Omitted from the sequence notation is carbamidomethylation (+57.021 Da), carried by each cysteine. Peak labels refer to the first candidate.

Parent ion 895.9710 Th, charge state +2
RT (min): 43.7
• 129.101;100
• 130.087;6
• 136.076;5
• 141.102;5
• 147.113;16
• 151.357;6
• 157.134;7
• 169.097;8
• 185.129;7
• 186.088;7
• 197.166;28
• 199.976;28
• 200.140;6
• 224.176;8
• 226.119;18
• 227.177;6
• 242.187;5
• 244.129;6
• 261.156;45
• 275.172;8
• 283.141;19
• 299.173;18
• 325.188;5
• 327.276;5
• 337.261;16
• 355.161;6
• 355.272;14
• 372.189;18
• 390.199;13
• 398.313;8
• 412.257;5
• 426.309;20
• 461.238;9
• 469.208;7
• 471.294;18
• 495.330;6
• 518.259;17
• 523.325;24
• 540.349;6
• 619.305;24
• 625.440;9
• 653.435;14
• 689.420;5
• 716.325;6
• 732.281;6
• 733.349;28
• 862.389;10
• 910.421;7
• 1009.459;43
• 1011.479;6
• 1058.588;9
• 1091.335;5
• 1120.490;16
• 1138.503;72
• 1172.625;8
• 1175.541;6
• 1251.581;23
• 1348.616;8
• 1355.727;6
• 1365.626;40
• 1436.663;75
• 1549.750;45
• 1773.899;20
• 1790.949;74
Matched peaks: 147.113: y1 +K; 261.156: y2 +N; 390.199: y3 +E; 461.238: y4 +A; 518.259: y5 +G; 619.305: y6 +T; 733.349: y7 +N; 862.389: y8 +E; 1009.459: y9 +F; 1138.503: y10 +E; 1251.581: y11 +I; 1365.626: y12 +N; 1436.663: y13 +A; 1549.750: y14 +L; 242.187: b2 +KL; 355.272: b3 +L; 426.309: b4 +A; 540.349: b5 +N; 653.435: b6 +I; 1058.588: b9 +EFE; 1172.625: b10 +N; 129.101: y1-18; 130.087: y1-17; 244.129: y2-17; 372.189: y3-18; 716.325: y7-17; 1120.490: y10-18; 1348.616: y12-17; 224.176: b2-18; 337.261: b3-18; 523.325: b5-17; 327.276: a3; 398.313: a4; 625.440: a6; 157.134: internal LA-28; 185.129: internal LA; 186.088: internal AN; 227.177: internal LL; 299.173: internal LAN; 412.257: internal LLAN
Call: KLLANIEFENTGAENK
Est. probability: 99%
Mods: none; Molecular formula: C78H127N21O27; Monoisotopic mass: 1789.9210 Da; Matched intensity: 73%; Backbone bonds with an ion: 14 of 15

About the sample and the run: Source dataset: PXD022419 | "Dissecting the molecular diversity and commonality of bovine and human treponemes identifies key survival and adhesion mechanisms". The proteins had been digested by trypsin. For these measurements the instrument was Q Exactive.